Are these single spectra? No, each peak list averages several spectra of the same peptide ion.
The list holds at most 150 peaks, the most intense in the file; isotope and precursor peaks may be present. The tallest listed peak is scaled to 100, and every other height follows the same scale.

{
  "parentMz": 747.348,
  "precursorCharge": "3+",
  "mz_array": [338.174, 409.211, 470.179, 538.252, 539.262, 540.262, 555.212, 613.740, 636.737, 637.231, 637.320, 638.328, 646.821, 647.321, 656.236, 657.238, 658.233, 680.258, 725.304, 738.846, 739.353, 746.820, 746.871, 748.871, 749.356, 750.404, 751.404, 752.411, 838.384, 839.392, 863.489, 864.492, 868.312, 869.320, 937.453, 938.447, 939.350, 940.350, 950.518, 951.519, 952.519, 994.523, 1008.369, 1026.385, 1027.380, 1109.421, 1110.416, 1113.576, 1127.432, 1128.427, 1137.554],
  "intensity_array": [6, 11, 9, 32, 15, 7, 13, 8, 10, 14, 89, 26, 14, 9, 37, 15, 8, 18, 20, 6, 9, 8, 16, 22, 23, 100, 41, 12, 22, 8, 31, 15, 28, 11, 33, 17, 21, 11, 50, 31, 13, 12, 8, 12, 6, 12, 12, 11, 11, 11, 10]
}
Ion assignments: y2+ = 338.174, y3+ = 409.211, b8++ = 470.179, y4+ = 538.252, y4+ 13C = 539.262, y4+ 13C2 = 540.262, b10-H2O++ = 555.212, b11-H2O++ = 636.737, b11-NH3++ = 637.231, y5+ = 637.320, y5+ 13C = 638.328, b5+ = 656.236, b5+ 13C = 657.238, b5+ 13C2 = 658.233, b12-H2O++ = 680.258, y6+ = 750.404, y6+ 13C = 751.404, y6+ 13C2 = 752.411, y7+ = 863.489, y7+ 13C = 864.492, b7+ = 868.312, b7+ 13C = 869.320, b8+ = 939.350, b8+ 13C = 940.350, y8+ = 950.518, y8+ 13C = 951.519, y8+ 13C2 = 952.519, b9-H2O+ = 1008.369, b9+ = 1026.385, b9+ 13C = 1027.380, b10-H2O+ = 1109.421, b10-NH3+ = 1110.416, y9+ = 1113.576, b10+ = 1127.432, b10+ 13C = 1128.427
Possible sequences:
#1 HTQC[+57.0215]EPDASTYSILVEAYR (confidence 99%)
Theoretical neutral mass: 2239.0215 Da; Bond coverage: 12 of 18

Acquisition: The biological source of the sample is Zea mays. Note that fragmentation was by CID.